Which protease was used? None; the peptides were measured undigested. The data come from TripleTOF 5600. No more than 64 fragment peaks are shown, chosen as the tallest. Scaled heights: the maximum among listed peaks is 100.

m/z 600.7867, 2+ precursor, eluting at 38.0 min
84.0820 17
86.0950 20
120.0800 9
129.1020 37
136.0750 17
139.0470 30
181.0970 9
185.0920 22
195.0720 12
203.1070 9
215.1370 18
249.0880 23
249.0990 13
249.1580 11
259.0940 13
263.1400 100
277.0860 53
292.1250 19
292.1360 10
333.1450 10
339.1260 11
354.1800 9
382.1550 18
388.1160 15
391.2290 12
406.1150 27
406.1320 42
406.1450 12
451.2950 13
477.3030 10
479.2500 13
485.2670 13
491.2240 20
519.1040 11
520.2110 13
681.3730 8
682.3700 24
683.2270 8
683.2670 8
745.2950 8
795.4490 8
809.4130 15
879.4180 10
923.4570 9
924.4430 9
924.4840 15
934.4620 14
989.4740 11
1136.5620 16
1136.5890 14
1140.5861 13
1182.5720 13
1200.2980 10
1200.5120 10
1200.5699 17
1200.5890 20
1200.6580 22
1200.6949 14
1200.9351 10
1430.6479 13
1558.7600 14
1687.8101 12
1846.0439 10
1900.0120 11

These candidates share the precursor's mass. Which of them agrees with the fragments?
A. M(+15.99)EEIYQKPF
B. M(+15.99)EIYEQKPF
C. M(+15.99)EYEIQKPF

Candidate A, M(+15.99)EEIYQKPF.

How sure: very strong
Ions assigned: immonium K-NH3 = 84.0820, immonium L/I = 86.0950, immonium F = 120.0800, immonium Y = 136.0750, a2+ = 249.0880, y2+ = 263.1400, b2+ = 277.0860, b3-H2O+ = 388.1160, y3+ = 391.2290, b3+ = 406.1320, y6+ = 795.4490, y7+ = 924.4840, prec+ = 1200.5699